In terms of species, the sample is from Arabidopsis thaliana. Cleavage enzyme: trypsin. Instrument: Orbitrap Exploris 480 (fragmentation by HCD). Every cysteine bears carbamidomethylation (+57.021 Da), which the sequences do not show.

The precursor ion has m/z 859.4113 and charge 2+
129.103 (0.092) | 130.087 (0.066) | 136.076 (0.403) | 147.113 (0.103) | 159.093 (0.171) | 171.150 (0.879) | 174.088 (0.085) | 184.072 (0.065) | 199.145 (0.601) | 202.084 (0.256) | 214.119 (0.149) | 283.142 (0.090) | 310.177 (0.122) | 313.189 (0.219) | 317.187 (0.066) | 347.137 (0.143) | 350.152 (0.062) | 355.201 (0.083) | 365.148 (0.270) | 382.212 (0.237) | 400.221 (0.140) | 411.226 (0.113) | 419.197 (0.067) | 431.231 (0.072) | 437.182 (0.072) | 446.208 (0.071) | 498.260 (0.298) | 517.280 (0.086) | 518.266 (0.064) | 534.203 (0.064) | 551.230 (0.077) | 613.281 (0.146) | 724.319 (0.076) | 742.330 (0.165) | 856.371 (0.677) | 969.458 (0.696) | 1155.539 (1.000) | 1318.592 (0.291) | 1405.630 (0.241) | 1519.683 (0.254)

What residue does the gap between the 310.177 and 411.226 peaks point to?
Delta = 101.049; match: threonine (T) (residue mass 101.048).

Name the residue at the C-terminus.
Lysine, K.

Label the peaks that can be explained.
147.11 (y1 +K); 310.18 (y2 +Y); 411.23 (y3 +T); 498.26 (y4 +S); 613.28 (y5 +D); 742.33 (y6 +E); 856.37 (y7 +N); 969.46 (y8 +L); 1155.54 (y9 +W); 1318.59 (y10 +Y); 1405.63 (y11 +S); 1519.68 (y12 +N); 199.15 (b2 +VV); 313.19 (b3 +N); 400.22 (b4 +S); 129.10 (y1-H2O); 130.09 (y1-NH3); 724.32 (y6-H2O); 382.21 (b4-H2O); 171.15 (a2); 174.09 (int(NS-CO)); 184.07 (int(NS-H2O)); 202.08 (int(NS)); 214.12 (int(VN)); 347.14 (int(NSY-H2O)); 350.15 (int(YW)); 365.15 (int(NSY)); 437.18 (int(SYW)); 551.23 (int(NSYW)); 136.08 (Imm-Y); 159.09 (Imm-W)

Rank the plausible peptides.
VVNSYWLNEDSTYK 99%

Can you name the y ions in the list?
y1, y2, y3, y4, y5, y6, y7, y8, y9, y10, y11 and y12.